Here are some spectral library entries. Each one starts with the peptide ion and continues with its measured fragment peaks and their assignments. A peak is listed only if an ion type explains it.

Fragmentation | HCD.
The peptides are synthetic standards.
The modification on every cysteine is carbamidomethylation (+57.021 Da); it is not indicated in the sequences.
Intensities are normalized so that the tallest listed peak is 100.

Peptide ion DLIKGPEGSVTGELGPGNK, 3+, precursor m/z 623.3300
• 1283.647 ... 11 [b13]
• 1097.582 ... 6 [b11]
• 996.535 ... 30 [b10]
• 978.526 ... 8 [b10-H2O]
• 971.519 ... 6 [y10]
• 897.467 ... 37 [b9]
• 879.457 ... 38 [b9-H2O]
• 872.447 ... 100 [y9]
• 820.436 ... 20 [y17++]
• 810.435 ... 7 [b8]
• 771.399 ... 77 [y8]
• 763.894 ... 9 [y16++]
• 753.416 ... 7 [b7]
• 714.378 ... 18 [y7]
• 642.327 ... 9 [b13++]
• 617.327 ... 30 [precursor-H2O+++]
• 585.335 ... 34 [y6]
• 568.801 ... 8 [b12-H2O++]
• 549.295 ... 30 [b11++]
• 540.290 ... 7 [b11-H2O++]
• 489.766 ... 12 [b10-H2O++]
• 472.251 ... 66 [y5]
• 449.237 ... 10 [b9++]
• 440.233 ... 15 [b9-H2O++]
• 436.727 ... 28 [y9++]
• 415.230 ... 26 [y4]
• 342.202 ... 10 [b3]
• 288.119 ... 10 [TGE internal]
• 229.118 ... 23 [b2]
• 201.123 ... 27 [a2]
• 159.077 ... 5 [TG internal]
• 129.102 ... 14 [y1-H2O]
Certainty: 99%

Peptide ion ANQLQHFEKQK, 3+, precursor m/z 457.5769
• 816.436 ... 8 [y6]
• 679.378 ... 10 [y5]
• 650.343 ... 70 [y10++]
• 641.830 ... 23 [y10-NH3++]
• 593.322 ... 100 [y9++]
• 584.811 ... 83 [y9-NH3++]
• 584.317 ... 37 [y9-H2O++]
• 529.293 ... 71 [y8++]
• 472.751 ... 25 [y7++]
• 464.239 ... 27 [y7-NH3++]
• 463.745 ... 19 [y7-H2O++]
• 451.902 ... 81 [precursor-NH3+++]
• 451.574 ... 7 [precursor-H2O+++]
• 433.898 ... 21 [y10+++]
• 408.721 ... 18 [y6++]
• 403.266 ... 5 [y3]
• 314.146 ... 12 [b3]
• 297.119 ... 7 [b3-NH3]
• 186.087 ... 32 [b2]
• 169.061 ... 21 [b2-NH3]
• 158.092 ... 6 [a2]
• 147.113 ... 5 [y1]
• 129.102 ... 8 [y1-H2O]
Certainty: 99%